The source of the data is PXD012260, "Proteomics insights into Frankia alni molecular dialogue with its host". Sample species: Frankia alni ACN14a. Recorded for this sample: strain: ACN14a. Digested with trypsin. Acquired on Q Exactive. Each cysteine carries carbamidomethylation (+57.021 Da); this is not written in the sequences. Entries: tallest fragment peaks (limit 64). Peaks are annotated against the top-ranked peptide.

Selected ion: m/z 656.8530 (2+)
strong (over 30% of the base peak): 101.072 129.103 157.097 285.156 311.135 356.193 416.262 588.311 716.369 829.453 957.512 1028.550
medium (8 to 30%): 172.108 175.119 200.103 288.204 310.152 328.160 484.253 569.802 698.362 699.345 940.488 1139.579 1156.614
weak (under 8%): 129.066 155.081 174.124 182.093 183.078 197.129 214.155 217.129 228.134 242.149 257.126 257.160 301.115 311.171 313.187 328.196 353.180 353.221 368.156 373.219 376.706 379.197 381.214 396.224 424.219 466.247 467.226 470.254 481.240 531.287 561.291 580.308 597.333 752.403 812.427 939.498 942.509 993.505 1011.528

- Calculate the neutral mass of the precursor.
  1311.691 Da, from (m/z − 1.00728) × 2.

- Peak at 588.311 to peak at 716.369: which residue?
  It works out to 128.058, which fits glutamine (Q) (residue mass 128.059).

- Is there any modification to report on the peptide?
  None.

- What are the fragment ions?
  - 175.119: y1
- 288.204: y2
- 416.262: y3
- 531.287: y4
- 588.311: y5
- 716.369: y6
- 829.453: y7
- 957.512: y8
- 1028.550: y9
- 1156.614: y10
- 157.097: b2
- 285.156: b3
- 356.193: b4
- 484.253: b5
- 597.333: b6
- 698.362: y6-H2O
- 699.345: y6-NH3
- 812.427: y7-NH3
- 939.498: y8-H2O
- 940.488: y8-NH3
- 470.254: y8-H2O²⁺
- 1011.528: y9-NH3
- 1139.579: y10-NH3
- 569.802: y10-H2O²⁺
- 467.226: b5-NH3
- 580.308: b6-NH3
- 129.103: a2
- 257.160: a3
- 328.196: a4
- 172.108: internal-QA-CO
- 200.103: internal-QA
- 214.155: internal-QI-CO
- 228.134: internal-VQ
- 242.149: internal-QI
- 301.115: internal-QGD
- 313.187: internal-AQI
- 328.160: internal-QAQ
- 101.072: imm(Q)

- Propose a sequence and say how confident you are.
  GVQAQIQGDQLR
Assignment confidence: 99%

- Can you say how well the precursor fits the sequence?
  Calc. m/z 656.8520, error +1.5 ppm.

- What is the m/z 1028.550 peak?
  m/z 1028.550 corresponds to y9, i.e. the last 9 residues (AQIQGDQLR), charge 1+.